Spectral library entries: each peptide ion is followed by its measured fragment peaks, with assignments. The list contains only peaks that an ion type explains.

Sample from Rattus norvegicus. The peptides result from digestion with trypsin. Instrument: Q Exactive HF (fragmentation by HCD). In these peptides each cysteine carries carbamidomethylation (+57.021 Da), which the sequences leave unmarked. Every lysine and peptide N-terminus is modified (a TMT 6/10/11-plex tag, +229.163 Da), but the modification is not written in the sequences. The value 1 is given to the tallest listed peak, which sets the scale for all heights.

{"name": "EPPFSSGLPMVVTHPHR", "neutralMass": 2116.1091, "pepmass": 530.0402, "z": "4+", "peak_list": {"102.056": [0.17, "Imm-E"], "110.072": [0.88, "Imm-H"], "120.081": [0.26, "Imm-F"], "175.119": [0.66, "y1"], "230.171": [0.68, "cleaved tag"], "328.170": [0.20, "PMV internal"], "359.212": [0.52, "b1"], "409.232": [0.43, "y3"], "415.230": [0.14, "y11^3+"], "456.267": [1.00, "b2"], "537.288": [0.51, "y9^2+"], "546.289": [0.18, "y4"], "647.339": [0.31, "y5"], "700.388": [0.29, "b4"], "746.407": [0.36, "y6"], "845.477": [0.30, "y7"], "931.479": [0.30, "b7"], "1073.574": [0.24, "y9"]}}
Probability: 0.90

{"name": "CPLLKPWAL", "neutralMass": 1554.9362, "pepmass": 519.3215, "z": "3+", "peak_list": {"132.102": [0.08, "y1"], "159.092": [0.10, "Imm-W"], "203.139": [0.04, "y2"], "230.170": [0.39, "cleaved tag"], "355.177": [0.12, "PWA internal"], "362.205": [0.05, "a1"], "390.201": [0.28, "b1"], "486.271": [0.12, "y4"], "535.844": [1.00, "b5^2+"], "572.347": [0.03, "a3"], "584.366": [0.02, "b6^2+"], "600.338": [0.11, "b3"], "677.410": [0.09, "b7^2+"], "681.487": [0.06, "PLLK internal"], "712.932": [0.03, "b8^2+"], "713.425": [0.08, "b4"], "843.528": [0.03, "y5"]}}
Probability: 0.99

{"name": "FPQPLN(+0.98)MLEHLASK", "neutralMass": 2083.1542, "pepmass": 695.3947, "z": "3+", "peak_list": {"101.071": [0.12, "Imm-Q"], "102.055": [0.06, "Imm-E"], "104.053": [0.11, "Imm-M"], "110.072": [0.78, "Imm-H"], "120.081": [0.27, "Imm-F"], "183.150": [0.13, "PL-28 internal"], "211.145": [0.07, "PL internal"], "223.154": [0.06, "y2-18^2+"], "226.118": [0.07, "PQ internal"], "230.171": [0.37, "cleaved tag"], "251.150": [0.11, "HL internal"], "267.108": [0.06, "EH internal"], "326.172": [0.20, "PLN(+0.98) internal"], "349.244": [0.11, "a1"], "376.276": [0.31, "y1"], "377.238": [0.24, "b1"], "392.748": [0.22, "y5^2+"], "463.309": [0.38, "y2"], "534.346": [1.00, "y3"], "579.333": [0.09, "y8^2+"], "602.353": [0.36, "b3"], "647.431": [0.58, "y4"], "719.376": [0.26, "b10^2+"], "741.918": [0.10, "y11^2+"], "775.916": [0.11, "b11^2+"], "784.488": [0.24, "y5"], "854.470": [0.11, "y13^2+"], "913.537": [0.11, "y6"], "927.517": [0.36, "b6"], "1058.558": [0.18, "b7"], "1171.629": [0.08, "b8"], "1300.685": [0.38, "b9"]}}
Probability: 0.98

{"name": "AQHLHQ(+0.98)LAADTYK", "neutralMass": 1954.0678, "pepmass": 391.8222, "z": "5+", "peak_list": {"101.072": [0.02, "Imm-Q"], "110.072": [0.16, "Imm-H"], "136.076": [0.93, "Imm-Y"], "143.081": [0.02, "AA internal"], "199.071": [0.02, "DT-18 internal"], "217.082": [0.03, "DT internal"], "230.171": [0.28, "cleaved tag"], "267.108": [0.02, "HQ(+0.98) internal"], "270.173": [0.02, "y2^2+"], "273.213": [0.02, "a1"], "315.842": [0.02, "b6^3+"], "353.537": [0.03, "b7^3+"], "359.249": [0.02, "y1-17"], "376.276": [1.00, "y1"], "377.219": [0.02, "b8^3+"], "380.192": [0.02, "LHQ(+0.98) internal"], "408.738": [0.11, "b5^2+"], "429.267": [0.03, "b2"], "439.236": [0.02, "b10^3+"], "473.259": [0.39, "b6^2+"], "529.802": [0.26, "b7^2+"], "538.329": [0.02, "a3"], "539.340": [0.09, "y2"], "565.320": [0.26, "b8^2+"], "600.839": [0.07, "b9^2+"], "651.411": [0.02, "a4"], "658.353": [0.16, "b10^2+"], "679.409": [0.10, "b4"], "816.463": [0.02, "b5"]}}
Probability: 0.99